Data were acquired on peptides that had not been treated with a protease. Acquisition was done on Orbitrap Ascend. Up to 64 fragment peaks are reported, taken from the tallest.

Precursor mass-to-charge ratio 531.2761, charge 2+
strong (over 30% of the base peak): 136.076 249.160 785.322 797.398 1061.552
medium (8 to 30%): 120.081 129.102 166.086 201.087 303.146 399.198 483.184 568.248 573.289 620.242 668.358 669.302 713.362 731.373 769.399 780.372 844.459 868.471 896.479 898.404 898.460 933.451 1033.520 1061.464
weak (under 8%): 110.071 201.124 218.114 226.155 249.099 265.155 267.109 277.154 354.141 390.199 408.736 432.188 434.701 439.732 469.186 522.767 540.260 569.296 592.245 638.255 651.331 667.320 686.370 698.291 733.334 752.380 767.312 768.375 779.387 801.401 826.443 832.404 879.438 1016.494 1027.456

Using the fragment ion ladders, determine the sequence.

The 2+ precursor at m/z 531.2761 corresponds to a neutral mass of 1060.538 Da.

In the y series, reading runs from the C-terminus and begins at water plus a proton (19.018):
y1 166.086: +147.068 = F
y2 265.155: +99.069 = V
y? 733.334: +468.179 = residues not identified by this step
y? 832.404: +99.070 = V
y? 933.451: +101.047 = T
Mass difference, last y ion to MH+: 128.09 = K

The b series is read from the N-terminus and starts from a proton (1.007):
b? 668.358: +667.351 = residues not identified by this step
b? 797.398: +129.040 = E
Mass difference, last b ion to MH+ minus H2O: 246.14 = perhaps F + V (order unknown)

Joining the ladders at b 668.358 and y 733.334: 339.14 = residues not identified by this step

The steps fix KTV(339.14 Da)EVF, where a mass stands for residues that they leave open.

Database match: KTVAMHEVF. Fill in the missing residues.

339.14 Da is AMH, whose residues add up to 339.137.
Total: 1060.538 Da calculated, 1060.538 Da from the precursor.

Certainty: 99%
Peak assignments:
ion	m/z
Imm-H	110.071
Imm-F	120.081
y1	166.086
y2	265.155
b7-18(2+)	390.199
b8-18(2+)	439.732
internal AMHE	469.186
parent-17(2+)	522.767
b6-17	651.331
b6	668.358
y6	733.334
a7	769.399
b7-18	779.387
b7-17	780.372
b7	797.398
y7	832.404
b8-17	879.438
y8	933.451
parent	1061.552